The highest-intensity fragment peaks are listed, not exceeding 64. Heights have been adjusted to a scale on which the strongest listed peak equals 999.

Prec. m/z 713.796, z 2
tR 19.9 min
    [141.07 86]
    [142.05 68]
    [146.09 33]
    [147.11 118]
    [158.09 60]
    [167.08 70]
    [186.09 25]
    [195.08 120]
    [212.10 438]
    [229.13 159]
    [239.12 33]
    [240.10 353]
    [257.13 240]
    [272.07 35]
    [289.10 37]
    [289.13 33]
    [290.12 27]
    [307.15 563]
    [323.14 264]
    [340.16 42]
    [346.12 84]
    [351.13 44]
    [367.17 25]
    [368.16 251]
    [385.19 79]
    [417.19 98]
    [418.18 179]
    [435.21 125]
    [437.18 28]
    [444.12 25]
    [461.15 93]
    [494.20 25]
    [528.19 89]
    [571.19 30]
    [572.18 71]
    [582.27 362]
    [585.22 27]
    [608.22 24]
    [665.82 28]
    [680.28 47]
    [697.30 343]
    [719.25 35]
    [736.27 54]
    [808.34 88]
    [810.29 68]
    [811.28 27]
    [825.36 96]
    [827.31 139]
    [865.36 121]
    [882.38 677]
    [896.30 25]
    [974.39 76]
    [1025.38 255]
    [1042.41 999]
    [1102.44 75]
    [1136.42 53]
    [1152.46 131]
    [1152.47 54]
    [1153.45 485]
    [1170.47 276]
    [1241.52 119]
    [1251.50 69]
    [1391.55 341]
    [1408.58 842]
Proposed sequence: [+57.0215]-QAQC[+57.0215]GQDFQC[+57.0215]K, uncertain
Neutral mass: 1425.577 Da
Fragment annotation: y1 (147.11) | y2 (307.15) | y3 (435.21) | y4 (582.27) | y5 (697.30) | y6 (825.36) | y7 (882.38) | y8 (1042.41) | y9 (1170.47) | y10 (1241.52) | b1 (186.09) | b2 (257.13) | b3 (385.19) | y2-H2O (289.13) | y2-NH3 (290.12) | y3-H2O (417.19) | y3-NH3 (418.18) | y5-NH3 (680.28) | y6-NH3 (808.34) | y7-NH3 (865.36) | y8-NH3 (1025.38) | y9-H2O (1152.46) | y9-NH3 (1153.45) | b2-H2O (239.12) | b2-NH3 (240.10) | b3-H2O (367.17) | b3-NH3 (368.16) | b4-NH3 (528.19) | b7-H2O (827.31) | b8-H2O (974.39) | b9-H2O (1102.44) | a1 (158.09) | a2 (229.13) | int. QC[+57.0215] (289.10) | int. QC[+57.0215]G (346.12) | int. C[+57.0215]GQD (461.15)

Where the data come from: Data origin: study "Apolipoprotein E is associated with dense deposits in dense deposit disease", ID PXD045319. The sample is from Homo sapiens. Conditions of this sample: material: laser-microdissected glomeruli (FFPE kidney biopsy); clinical group: dense deposit disease. Cleavage enzyme: trypsin.